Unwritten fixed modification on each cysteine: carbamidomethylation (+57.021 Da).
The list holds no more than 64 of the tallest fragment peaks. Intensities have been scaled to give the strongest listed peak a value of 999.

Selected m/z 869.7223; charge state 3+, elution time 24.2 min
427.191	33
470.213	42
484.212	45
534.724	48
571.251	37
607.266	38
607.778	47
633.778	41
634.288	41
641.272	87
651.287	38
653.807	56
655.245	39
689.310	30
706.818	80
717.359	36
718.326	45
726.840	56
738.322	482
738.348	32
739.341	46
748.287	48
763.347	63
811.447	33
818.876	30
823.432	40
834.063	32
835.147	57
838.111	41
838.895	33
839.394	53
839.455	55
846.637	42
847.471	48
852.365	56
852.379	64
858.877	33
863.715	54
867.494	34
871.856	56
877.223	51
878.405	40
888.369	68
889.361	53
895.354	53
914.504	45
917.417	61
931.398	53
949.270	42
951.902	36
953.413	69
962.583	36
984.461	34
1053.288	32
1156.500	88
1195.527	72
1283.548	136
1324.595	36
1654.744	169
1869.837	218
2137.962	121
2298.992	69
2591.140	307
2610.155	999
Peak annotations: 470.213 = y3, 641.272 = y5, 738.322 = y6, 852.365 = y7, 953.413 = y8, 1195.527 = y10, 838.895 = y16++, 931.398 = b8, 1156.500 = b11, 607.266 = b12++, 706.818 = b14++, 763.347 = b15++, 1654.744 = b16, 878.405 = b17++, 1869.837 = b18, 2137.962 = b21, 689.310 = y12-NH3++, 534.724 = b10-NH3++, 633.778 = b13-H2O++, 818.876 = b16-H2O++, 863.715 = precursor-H2O+++, 839.394 = y16++ 13C
Best match: EDTCARPTPGAGAQIETNPGNCYK [very likely]
Molecular formula: C106H167N33O40S2 | Theoretical neutral mass: 2606.1489 Da | Error: -1.5 ppm | Matched intensity: 38% | Cleavages seen: 10 of 23 | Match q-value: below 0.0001 | Source protein: TonB-dependent receptor (CCNA_00210, A0A0H3C4Q2) | Residues: 276-299 | Taxon: Caulobacter vibrioides | Order taken from the database: E1-T8, P9-A11, A13-Q14, G20-N21, C22-K24

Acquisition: Sample source (organism): Caulobacter vibrioides NA1000. Sample details: strain: NA1000; material: whole cells. Cleavage enzyme: trypsin. Instrument of acquisition: timsTOF Pro.